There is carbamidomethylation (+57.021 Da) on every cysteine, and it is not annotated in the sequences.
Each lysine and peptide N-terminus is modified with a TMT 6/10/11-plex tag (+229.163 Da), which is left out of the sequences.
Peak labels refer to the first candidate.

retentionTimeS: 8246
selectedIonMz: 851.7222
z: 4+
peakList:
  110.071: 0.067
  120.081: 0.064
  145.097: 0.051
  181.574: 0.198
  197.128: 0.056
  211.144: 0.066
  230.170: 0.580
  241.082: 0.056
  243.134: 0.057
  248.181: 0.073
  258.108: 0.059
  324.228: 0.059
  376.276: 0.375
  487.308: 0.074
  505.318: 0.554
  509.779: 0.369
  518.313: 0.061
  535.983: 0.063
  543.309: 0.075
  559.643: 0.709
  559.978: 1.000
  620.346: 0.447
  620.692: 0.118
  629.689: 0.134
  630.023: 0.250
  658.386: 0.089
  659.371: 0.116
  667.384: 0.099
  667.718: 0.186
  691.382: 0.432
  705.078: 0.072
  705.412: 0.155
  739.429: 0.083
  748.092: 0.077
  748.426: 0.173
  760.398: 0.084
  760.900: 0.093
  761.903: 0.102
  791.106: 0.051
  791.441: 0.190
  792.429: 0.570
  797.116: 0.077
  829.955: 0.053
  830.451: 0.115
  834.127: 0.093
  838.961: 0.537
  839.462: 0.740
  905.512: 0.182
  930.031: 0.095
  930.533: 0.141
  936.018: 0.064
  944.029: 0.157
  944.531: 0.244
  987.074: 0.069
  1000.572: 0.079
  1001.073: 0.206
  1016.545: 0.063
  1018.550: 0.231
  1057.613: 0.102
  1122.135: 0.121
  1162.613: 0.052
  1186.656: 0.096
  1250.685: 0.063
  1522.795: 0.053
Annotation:
  376.276 y1+ +K
  505.318 y2+ +E
  620.346 y3+ +D
  691.382 y4+ +A
  792.429 y5+ +T
  905.512 y6+ +L
  1162.613 y8+ +EQ
  1018.550 b7+
  509.779 b7++
  838.961 b10++ +WKD
  559.643 b10+++
  944.029 b12++ +PL
  629.689 b12+++
  1000.572 b13++ +I
  667.384 b13+++
  705.078 b14+++ +L
  748.092 b15+++ +E
  791.106 b16+++ +E
  487.308 y2-H2O+
  1016.545 y7-NH3+
  543.309 b3-NH3+
  739.429 b5-NH3+
  829.955 b10-H2O++
  830.451 b10-NH3++
  197.128 int PV
  211.144 int PL
  243.134 int LE
  258.108 int EQ
  324.228 int PLI
  659.371 int DWK
  120.081 F immonium
  230.170 cleaved tag
  559.978 b10+++ iso1
  630.023 b12+++ iso1
  667.718 b13+++ iso1
  705.412 b14+++ iso1
  748.426 b15+++ iso1
  839.462 b10++ iso1
  944.531 b12++ iso1
Best match: SSRPVFDWKDPLILEEQLTADEK (prob. 0.99)
Intensity explained: 79%
Bond coverage: 13 of 22
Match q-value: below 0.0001
Organism: Mus musculus
Measured neutral mass: 3402.860 Da

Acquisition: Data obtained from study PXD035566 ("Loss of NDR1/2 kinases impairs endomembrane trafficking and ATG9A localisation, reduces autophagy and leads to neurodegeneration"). The sample analysed here came from Mus musculus. The sample: strain: C57BL/6J background; material: hippocampus; time: postnatal day 20; extract: total proteome (phospho-enrichment flow-through), high-pH reversed-phase fraction; tmt mix: 5 control and 5 Ndr1/2 double knockout hippocampi; fraction: high-pH fraction 4. enzyme=trypsin. The spectra come from Orbitrap Eclipse, and fragmentation was by HCD.